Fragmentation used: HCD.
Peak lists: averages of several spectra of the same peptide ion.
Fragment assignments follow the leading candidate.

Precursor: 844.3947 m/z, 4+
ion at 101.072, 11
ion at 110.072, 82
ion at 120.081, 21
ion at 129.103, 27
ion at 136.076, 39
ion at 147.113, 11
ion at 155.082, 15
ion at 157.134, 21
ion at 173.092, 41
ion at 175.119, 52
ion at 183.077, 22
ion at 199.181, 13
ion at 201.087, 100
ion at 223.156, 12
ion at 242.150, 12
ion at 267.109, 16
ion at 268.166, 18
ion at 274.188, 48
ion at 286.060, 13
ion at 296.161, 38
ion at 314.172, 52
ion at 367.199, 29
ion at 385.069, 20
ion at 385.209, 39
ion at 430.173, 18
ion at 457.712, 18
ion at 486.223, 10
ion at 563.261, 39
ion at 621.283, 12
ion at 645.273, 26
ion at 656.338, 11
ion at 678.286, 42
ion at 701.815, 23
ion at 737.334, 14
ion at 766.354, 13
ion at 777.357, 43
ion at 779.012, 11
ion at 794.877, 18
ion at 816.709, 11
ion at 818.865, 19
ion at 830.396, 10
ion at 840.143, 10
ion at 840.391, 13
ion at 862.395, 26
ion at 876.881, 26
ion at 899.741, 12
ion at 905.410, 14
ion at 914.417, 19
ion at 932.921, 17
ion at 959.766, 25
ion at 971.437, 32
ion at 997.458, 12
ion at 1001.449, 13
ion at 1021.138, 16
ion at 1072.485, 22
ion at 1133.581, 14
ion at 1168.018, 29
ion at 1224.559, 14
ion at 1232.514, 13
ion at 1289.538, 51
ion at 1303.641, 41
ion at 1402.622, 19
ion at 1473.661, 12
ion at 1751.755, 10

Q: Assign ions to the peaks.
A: 175.119 y1 | 274.188 y2 | 563.261 y4 | 678.286 y5 | 777.357 y6 | 914.417 y7 | 457.712 y7²⁺ | 971.437 y8 | 486.223 y8²⁺ | 1072.485 y9 | 1232.514 y10 | 1289.538 y11 | 645.273 y11²⁺ | 1402.622 y12 | 701.815 y12²⁺ | 1473.661 y13 | 737.334 y13²⁺ | 818.865 y14²⁺ | 1751.755 y15 | 932.921 y16²⁺ | 1001.449 y17²⁺ | 1168.018 y20²⁺ | 779.012 y20³⁺ | 1224.559 y21²⁺ | 816.709 y21³⁺ | 862.395 y22³⁺ | 905.410 y23³⁺ | 959.766 y24³⁺ | 997.458 y25³⁺ | 1021.138 y26³⁺ | 201.087 b2 | 314.172 b3 | 385.209 b4 | 183.077 b2-H2O | 296.161 b3-H2O | 367.199 b4-H2O | 173.092 a2 | 840.143 precursor-NH3⁴⁺ | 242.150 internal ALG | 267.109 internal EH | 430.173 internal YEH | 110.072 imm(H) | 120.081 imm(F) | 136.076 imm(Y) | 840.391 precursor-NH3⁴⁺ 13C

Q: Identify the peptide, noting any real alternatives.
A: EAIALYEHLGFEHIDYALGC(+57.02)TGHVDC(+57.02)EVR 0.99

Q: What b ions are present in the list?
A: b2, b3 and b4.

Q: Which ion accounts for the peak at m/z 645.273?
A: m/z 645.273 corresponds to y11²⁺, i.e. the last 11 residues (GCTGHVDCEVR), charge 2+.

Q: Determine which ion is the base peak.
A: That peak, m/z 201.087, is b2: the first 2 residues (EA), charge 1+.